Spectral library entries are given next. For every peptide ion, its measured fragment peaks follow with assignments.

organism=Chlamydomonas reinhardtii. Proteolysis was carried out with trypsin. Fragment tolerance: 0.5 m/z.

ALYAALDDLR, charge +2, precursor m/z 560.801
{260.2, 169}
{290.1, 178}
{348.2, 117} b3+
{403.2, 231} y3+
{419.3, 137} b4+
{462.1, 97}
{468.9, 440} y8++
{472.2, 92} b5-H2O+
{473.4, 85}
{488.1, 285}
{489.3, 999}
{490.3, 317}
{491.5, 83}
{497.3, 93}
{500.5, 316}
{501.5, 111}
{506.3, 322}
{507.1, 223}
{508.9, 75}
{514.8, 154}
{518.3, 474} y4+
{519.5, 118} y4+ M+1
{522.7, 111}
{529.3, 104}
{530.6, 91}
{536.5, 84}
{537.5, 84}
{543.2, 230}
{549.1, 159}
{550.1, 117}
{552.1, 369} precursor-H2O++
{553.0, 250}
{592.6, 104}
{603.4, 156} b6+
{606.5, 94}
{608.8, 115}
{631.4, 306} y5+
{632.4, 130} y5+ M+1
{641.1, 921}
{653.1, 93}
{664.1, 95}
{666.9, 202}
{669.3, 206}
{673.6, 97}
{676.5, 105}
{687.6, 75}
{691.9, 97}
{697.6, 395}
{702.5, 240} y6+
{703.6, 314}
{709.6, 157}
{710.8, 106}
{712.4, 242}
{713.1, 117}
{715.7, 87}
{723.6, 82}
{740.2, 103}
{757.3, 125}
{773.5, 157} y7+
{774.4, 80} y7+ M+1
{801.7, 93}
{936.5, 163} y8+
{937.5, 101} y8+ M+1
{1021.6, 152}
Estimated confidence: firm

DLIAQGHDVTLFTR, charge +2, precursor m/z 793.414
{229.1, 42} b2+
{342.2, 129} b3+
{413.3, 70} b4+
{423.3, 131} y3+
{494.8, 71} y8++
{523.5, 51}
{536.3, 101} y4+
{541.4, 47} b5+
{578.6, 259} y10-H2O++
{579.4, 50}
{587.5, 110} y10++
{605.4, 120}
{614.1, 48}
{623.0, 868} y11++
{637.4, 234} y5+
{638.3, 83} y5+ M+1
{652.7, 78}
{670.8, 73}
{679.6, 487} y12++
{690.9, 40}
{700.4, 84}
{707.3, 81}
{735.7, 359} y13++
{736.5, 483} y6+
{737.5, 83} y6+ M+1
{740.5, 71}
{742.8, 46}
{744.2, 47}
{745.3, 65}
{746.0, 205}
{749.8, 73}
{775.4, 57}
{776.2, 48}
{780.4, 65}
{784.3, 179} precursor-H2O++
{784.9, 263}
{785.6, 48}
{829.9, 233}
{850.5, 129} b8+
{851.5, 375} y7+
{852.5, 103} y7+ M+1
{872.7, 99}
{879.1, 39}
{915.7, 52}
{949.5, 128} b9+
{950.6, 49} b9+ M+1
{954.2, 135}
{978.6, 40}
{988.6, 326} y8+
{989.7, 133} y8+ M+1
{991.9, 75}
{1045.6, 999} y9+
{1046.6, 390} y9+ M+1
{1050.7, 47} b10+
{1145.7, 42} b11-H2O+
{1156.6, 123} y10-NH3+
{1157.6, 55} y10-NH3+ M+1
{1163.7, 71} b11+
{1164.7, 48} b11+ M+1
{1173.7, 261} y10+
{1174.7, 140} y10+ M+1
{1244.7, 369} y11+
{1245.7, 193} y11+ M+1
{1310.8, 55} b12+
Estimated confidence: firm

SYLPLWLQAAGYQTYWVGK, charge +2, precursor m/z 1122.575
{941.3, 530} y16++
{970.0, 164}
{970.9, 332}
{971.7, 115}
{973.5, 106}
{974.7, 89}
{997.8, 175} y17++
{998.8, 999}
{999.5, 944}
{1002.6, 86}
{1003.7, 128}
{1044.5, 92} y8+
{1055.0, 82}
{1070.1, 99}
{1072.6, 80} b9+
{1073.6, 137}
{1076.8, 82}
{1079.9, 111}
{1082.2, 85}
{1085.3, 107}
{1086.2, 125}
{1087.4, 105}
{1089.1, 110}
{1091.9, 126}
{1094.8, 113}
{1095.7, 142}
{1096.4, 185}
{1097.8, 100}
{1099.5, 109}
{1100.7, 96}
{1101.7, 370} y9+
{1102.6, 142} y9+ M+1
{1103.9, 266}
{1104.7, 344}
{1105.6, 125}
{1107.6, 100}
{1158.5, 93}
{1162.9, 140}
{1167.9, 77}
{1171.3, 80}
{1172.7, 256} y10+
{1173.7, 121} y10+ M+1
{1179.9, 138}
{1190.6, 119}
{1198.3, 81}
{1200.6, 99} b11+
{1201.9, 78}
{1223.5, 172}
{1224.5, 153}
{1243.7, 226} y11+
{1244.8, 147} y11+ M+1
{1271.9, 84}
{1276.0, 140}
{1348.2, 125}
{1354.7, 76} y12-NH3+
{1362.4, 129}
{1371.8, 214} y12+
{1372.8, 123} y12+ M+1
{1426.4, 133}
{1476.0, 208}
{1484.8, 140} y13+
{1497.7, 140}
{1498.5, 98}
{1756.0, 84} b15+
Estimated confidence: firm